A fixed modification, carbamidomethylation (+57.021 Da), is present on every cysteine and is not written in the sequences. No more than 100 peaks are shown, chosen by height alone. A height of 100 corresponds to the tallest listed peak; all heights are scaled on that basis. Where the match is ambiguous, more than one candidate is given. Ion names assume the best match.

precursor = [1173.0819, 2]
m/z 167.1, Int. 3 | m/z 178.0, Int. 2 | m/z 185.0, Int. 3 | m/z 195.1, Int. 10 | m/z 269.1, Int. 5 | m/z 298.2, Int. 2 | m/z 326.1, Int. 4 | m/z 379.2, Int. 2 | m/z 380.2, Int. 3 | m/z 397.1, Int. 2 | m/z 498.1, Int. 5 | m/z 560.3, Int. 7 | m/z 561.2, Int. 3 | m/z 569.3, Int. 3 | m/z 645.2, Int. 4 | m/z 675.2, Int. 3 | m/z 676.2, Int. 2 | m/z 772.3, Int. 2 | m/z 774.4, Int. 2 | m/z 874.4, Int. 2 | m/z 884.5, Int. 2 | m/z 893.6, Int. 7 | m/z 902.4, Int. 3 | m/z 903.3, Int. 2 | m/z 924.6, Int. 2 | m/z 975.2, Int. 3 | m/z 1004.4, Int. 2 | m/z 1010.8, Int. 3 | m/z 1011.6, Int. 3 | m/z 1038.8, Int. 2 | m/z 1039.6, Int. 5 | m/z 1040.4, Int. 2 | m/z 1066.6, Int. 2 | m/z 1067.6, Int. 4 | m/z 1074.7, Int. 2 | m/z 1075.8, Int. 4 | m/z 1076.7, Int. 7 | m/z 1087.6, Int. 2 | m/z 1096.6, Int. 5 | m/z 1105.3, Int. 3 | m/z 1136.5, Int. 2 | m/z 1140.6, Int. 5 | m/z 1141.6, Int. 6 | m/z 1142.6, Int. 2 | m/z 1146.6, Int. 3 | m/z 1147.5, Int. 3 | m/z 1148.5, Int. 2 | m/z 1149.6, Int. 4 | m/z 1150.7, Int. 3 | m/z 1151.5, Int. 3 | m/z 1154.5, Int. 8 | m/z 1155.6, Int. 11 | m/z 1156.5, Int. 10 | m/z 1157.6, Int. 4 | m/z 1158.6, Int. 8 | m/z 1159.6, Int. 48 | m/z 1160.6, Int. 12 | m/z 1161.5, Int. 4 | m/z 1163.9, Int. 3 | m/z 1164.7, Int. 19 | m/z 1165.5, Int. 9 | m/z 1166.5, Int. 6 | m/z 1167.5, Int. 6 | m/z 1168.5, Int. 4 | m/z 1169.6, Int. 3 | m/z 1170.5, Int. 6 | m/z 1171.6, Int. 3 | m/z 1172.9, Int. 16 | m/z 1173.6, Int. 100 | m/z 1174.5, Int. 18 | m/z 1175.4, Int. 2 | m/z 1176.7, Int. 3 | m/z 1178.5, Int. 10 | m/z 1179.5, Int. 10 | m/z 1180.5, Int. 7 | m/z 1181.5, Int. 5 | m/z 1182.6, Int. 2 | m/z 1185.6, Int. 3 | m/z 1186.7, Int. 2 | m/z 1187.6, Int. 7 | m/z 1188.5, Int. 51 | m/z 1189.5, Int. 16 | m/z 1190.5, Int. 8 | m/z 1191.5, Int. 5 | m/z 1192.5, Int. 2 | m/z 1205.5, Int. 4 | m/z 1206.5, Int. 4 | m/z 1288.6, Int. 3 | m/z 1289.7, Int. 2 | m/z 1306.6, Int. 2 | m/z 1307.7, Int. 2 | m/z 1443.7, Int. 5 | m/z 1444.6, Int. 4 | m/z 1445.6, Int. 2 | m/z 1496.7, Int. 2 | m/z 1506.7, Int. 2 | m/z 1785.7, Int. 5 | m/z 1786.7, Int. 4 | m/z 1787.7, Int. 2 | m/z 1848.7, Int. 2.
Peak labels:
* 269.1 = y2 +NK[Label:13C(6)15N(2)]
* 397.1 = y3 +Q
* 560.3 = y4 +Y
* 675.2 = y5 +D
* 774.4 = y6 +V
* 1140.6 = y10
* 1306.6 = y11 +R[Label:13C(6)15N(4)]
* 1443.7 = y12 +H
* 924.6 = y16++
* 195.1 = b2 +GH
* 326.1 = b3 +M
* 498.1 = b5 +GD
* 645.2 = b6 +F
* 902.4 = b9 +GSI
* 1039.6 = b10 +H
* 1205.5 = b11 +R[Label:13C(6)15N(4)]
* 1785.7 = b17
* 893.6 = b17++
* 379.2 = y3-H2O
* 380.2 = y3-NH3
* 1288.6 = y11-H2O
* 1187.6 = b11-H2O
* 1188.5 = b11-NH3
* 167.1 = a2
* 298.2 = a3
* 874.4 = a9
* 561.2 = y4 isotope
* 903.3 = b9 isotope
* 1040.4 = b10 isotope
* 1189.5 = b11-NH3 isotope
* 1307.7 = y11 isotope
* 1444.6 = y12 isotope
* 1786.7 = b17 isotope
Match: GHMGDFGSIHR[Label:13C(6)15N(4)]PGIVVDYQNK[Label:13C(6)15N(2)]
Confidence: 99%
Calculated mass: 2344.1502 Da
Precursor mass error: -0.4 ppm
Share of listed intensity explained: 29%
Cleavages seen: 12 of 20
Protein's organism: Homo sapiens
Observed mass: 2344.149 Da

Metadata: Species sampled: Homo sapiens. Acquired on Orbitrap Fusion. Fragments were measured at unit resolution, so match them within 0.5 m/z.